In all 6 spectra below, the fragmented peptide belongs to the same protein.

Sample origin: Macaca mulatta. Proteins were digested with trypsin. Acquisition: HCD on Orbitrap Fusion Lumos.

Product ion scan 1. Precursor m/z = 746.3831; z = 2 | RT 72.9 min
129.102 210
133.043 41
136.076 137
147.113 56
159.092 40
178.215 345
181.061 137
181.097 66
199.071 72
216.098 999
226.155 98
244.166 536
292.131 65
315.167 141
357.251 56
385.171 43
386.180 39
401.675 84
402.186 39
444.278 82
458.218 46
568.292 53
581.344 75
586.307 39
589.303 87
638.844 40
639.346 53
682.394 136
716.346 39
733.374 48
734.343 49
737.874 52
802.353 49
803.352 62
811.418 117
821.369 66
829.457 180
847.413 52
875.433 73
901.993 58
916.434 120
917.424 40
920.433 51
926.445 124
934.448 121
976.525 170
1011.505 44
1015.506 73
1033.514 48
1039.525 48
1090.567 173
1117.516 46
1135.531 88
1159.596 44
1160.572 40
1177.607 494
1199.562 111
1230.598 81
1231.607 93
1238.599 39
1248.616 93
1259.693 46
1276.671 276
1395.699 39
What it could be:
* SQVSNFFTHSLPK 0.99
Explained peaks: 129.102: y1-H2O; 147.113: y1; 199.071: b2-NH3; 216.098: b2; 226.155: y2-H2O; 244.166: y2; 315.167: b3; 357.251: y3; 385.171: b4-NH3; 444.278: y4; 581.344: y5; 589.303: y10^2+; 638.844: y11^2+; 639.346: y11^2+ iso1; 682.394: y6; 737.874: precursor-NH3^2+; 829.457: y7; 976.525: y8; 1090.567: y9; 1117.516: b10-H2O; 1135.531: b10; 1159.596: y10-H2O; 1160.572: y10-NH3; 1177.607: y10; 1230.598: b11-H2O; 1231.607: b11-H2O iso1; 1248.616: b11; 1276.671: y11

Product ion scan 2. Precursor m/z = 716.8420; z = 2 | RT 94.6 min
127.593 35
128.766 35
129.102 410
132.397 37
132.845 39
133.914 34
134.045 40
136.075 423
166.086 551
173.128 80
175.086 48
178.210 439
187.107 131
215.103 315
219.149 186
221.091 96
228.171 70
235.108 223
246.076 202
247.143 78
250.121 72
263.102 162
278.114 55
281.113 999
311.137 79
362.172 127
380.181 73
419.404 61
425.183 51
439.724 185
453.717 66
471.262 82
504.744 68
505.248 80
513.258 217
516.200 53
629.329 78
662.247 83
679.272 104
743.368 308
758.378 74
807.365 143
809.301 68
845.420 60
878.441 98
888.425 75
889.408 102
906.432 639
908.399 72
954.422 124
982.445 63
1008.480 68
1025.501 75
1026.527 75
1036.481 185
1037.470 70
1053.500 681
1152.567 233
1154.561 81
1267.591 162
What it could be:
* VKGGEGTNYFVDF 0.99
Explained peaks: 136.075: immonium Y; 166.086: y1; 187.107: internal-VD-CO; 215.103: internal-VD; 219.149: internal-FV-CO; 228.171: b2; 247.143: internal-FV; 250.121: internal-NY-CO; 263.102: y2-H2O; 278.114: internal-NY; 281.113: y2; 311.137: internal-YF; 362.172: y3-H2O; 380.181: y3; 425.183: internal-NYF; 453.717: b9^2+; 629.329: b7; 743.368: b8; 878.441: a9; 888.425: b9-H2O; 889.408: b9-NH3; 906.432: b9; 1025.501: a10; 1036.481: b10-NH3; 1053.500: b10; 1152.567: b11; 1267.591: b12

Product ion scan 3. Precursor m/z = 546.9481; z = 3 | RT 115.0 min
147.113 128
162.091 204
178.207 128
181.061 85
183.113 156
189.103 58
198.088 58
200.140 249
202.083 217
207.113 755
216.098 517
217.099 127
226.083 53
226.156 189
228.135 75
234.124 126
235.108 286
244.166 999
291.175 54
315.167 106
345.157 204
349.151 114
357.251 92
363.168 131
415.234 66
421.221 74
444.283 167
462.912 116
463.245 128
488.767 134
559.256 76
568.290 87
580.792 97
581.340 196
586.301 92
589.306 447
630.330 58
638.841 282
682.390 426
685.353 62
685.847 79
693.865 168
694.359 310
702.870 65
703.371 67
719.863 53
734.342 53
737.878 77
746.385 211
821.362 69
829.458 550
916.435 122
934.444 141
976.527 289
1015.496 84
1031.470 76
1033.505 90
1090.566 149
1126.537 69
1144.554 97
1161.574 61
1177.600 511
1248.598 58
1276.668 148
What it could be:
* FSQVSNFFTHSLPK 0.99
Explained peaks: 147.113: y1; 198.088: internal-SQ-H2O; 200.140: internal-QV-CO; 202.083: internal-SN; 207.113: a2; 216.098: internal-SQ; 217.099: b2-H2O; 226.156: y2-H2O; 228.135: internal-QV; 235.108: b2; 244.166: y2; 291.175: y5^2+; 315.167: internal-SQV; 345.157: b3-H2O; 349.151: internal-SNF; 357.251: y3; 363.168: b3; 415.234: y7^2+; 444.283: y4; 488.767: y8^2+; 580.792: y10-NH3^2+; 581.340: y5; 589.306: y10^2+; 630.330: y11-NH3^2+; 638.841: y11^2+; 682.390: y6; 693.865: y12-H2O^2+; 694.359: y12-NH3^2+; 702.870: y12^2+; 703.371: y12^2+ iso1; 737.878: y13-NH3^2+; 746.385: y13^2+; 829.458: y7; 976.527: y8; 1090.566: y9; 1177.600: y10; 1276.668: y11

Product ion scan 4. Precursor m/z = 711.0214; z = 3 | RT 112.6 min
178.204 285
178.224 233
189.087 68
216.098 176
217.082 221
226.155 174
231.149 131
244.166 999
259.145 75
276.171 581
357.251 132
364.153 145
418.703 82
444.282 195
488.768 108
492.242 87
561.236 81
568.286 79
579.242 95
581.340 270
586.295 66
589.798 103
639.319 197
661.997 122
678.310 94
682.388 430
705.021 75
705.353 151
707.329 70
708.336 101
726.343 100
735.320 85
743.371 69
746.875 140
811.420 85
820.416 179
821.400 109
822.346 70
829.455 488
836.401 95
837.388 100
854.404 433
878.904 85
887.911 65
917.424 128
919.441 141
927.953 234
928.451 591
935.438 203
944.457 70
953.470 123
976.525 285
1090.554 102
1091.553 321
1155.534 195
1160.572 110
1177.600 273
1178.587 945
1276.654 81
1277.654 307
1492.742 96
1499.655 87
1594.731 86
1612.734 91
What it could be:
* FKSEFSQVSN(+0.98)FFTHSLPK 0.99
Explained peaks: 189.087: internal-SE-CO; 216.098: internal-SQ; 217.082: internal-SE; 226.155: y2-H2O; 244.166: y2; 259.145: b2-NH3; 276.171: b2; 357.251: y3; 364.153: internal-SEF; 418.703: b7-H2O^2+; 444.282: y4; 488.768: y8^2+; 492.242: b4; 581.340: y5; 589.798: y10^2+; 639.319: b5; 661.997: y17^3+; 682.388: y6; 705.021: precursor-H2O^3+; 705.353: precursor-NH3^3+; 708.336: b6-H2O; 726.343: b6; 746.875: y13^2+; 820.416: y14^2+; 829.455: y7; 836.401: b7-H2O; 837.388: b7-NH3; 854.404: b7; 878.904: b15-H2O^2+; 887.911: b15^2+; 919.441: y16-H2O^2+; 928.451: y16^2+; 935.438: b16-H2O^2+; 944.457: b16^2+; 953.470: b8; 976.525: y8; 1091.553: y9; 1155.534: b10; 1160.572: y10-H2O; 1178.587: y10; 1277.654: y11; 1492.742: y13

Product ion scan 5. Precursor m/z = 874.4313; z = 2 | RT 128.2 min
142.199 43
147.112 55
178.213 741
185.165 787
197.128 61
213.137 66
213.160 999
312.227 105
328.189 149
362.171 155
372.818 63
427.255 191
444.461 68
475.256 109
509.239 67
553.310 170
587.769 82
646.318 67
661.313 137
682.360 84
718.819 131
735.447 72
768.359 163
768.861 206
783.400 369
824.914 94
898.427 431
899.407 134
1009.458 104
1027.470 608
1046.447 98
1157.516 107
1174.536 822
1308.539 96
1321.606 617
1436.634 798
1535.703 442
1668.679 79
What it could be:
* VLVDFFEDTESYRK 0.99
Explained peaks: 147.112: y1; 185.165: a2; 213.160: b2; 312.227: b3; 328.189: internal-LVD; 362.171: internal-VDF; 427.255: b4; 475.256: internal-LVDF; 509.239: internal-VDFF; 553.310: y4; 587.769: y9^2+; 661.313: y10^2+; 718.819: y11^2+; 768.359: y12^2+; 768.861: y12^2+ iso1; 783.400: y6; 898.427: y7; 1009.458: y8-H2O; 1027.470: y8; 1157.516: y9-NH3; 1174.536: y9; 1321.606: y10; 1436.634: y11; 1535.703: y12

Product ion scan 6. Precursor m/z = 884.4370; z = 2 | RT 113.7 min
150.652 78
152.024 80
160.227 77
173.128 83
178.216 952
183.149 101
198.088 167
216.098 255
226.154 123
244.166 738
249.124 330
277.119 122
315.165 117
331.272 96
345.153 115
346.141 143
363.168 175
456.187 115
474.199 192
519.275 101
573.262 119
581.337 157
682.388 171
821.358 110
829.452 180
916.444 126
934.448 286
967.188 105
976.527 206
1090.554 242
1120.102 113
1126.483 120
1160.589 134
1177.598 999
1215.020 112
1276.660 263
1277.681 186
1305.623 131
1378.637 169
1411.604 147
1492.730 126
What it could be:
* EFSQVSNFFTHSLPK 0.99
Explained peaks: 198.088: internal-SQ-H2O; 216.098: internal-SQ; 226.154: y2-H2O; 244.166: y2; 249.124: a2; 277.119: b2; 315.165: internal-SQV; 346.141: b3-H2O; 474.199: b4-H2O; 573.262: b5-H2O; 581.337: y5; 682.388: y6; 829.452: y7; 976.527: y8; 1090.554: y9; 1160.589: y10-NH3; 1177.598: y10; 1276.660: y11; 1411.604: b12

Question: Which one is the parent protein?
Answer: Histidine-rich glycoprotein (EGK_11809, G7MJ28).

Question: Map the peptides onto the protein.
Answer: VLVDFFEDTESYRK (143-156), VKGGEGTNYFVDF (186-198), FKSEFSQVSNFFTHSLPK (503-520), EFSQVSNFFTHSLPK (506-520), FSQVSNFFTHSLPK (507-520), SQVSNFFTHSLPK (508-520).

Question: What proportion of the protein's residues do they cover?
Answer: 45 of its 520 residues (9%).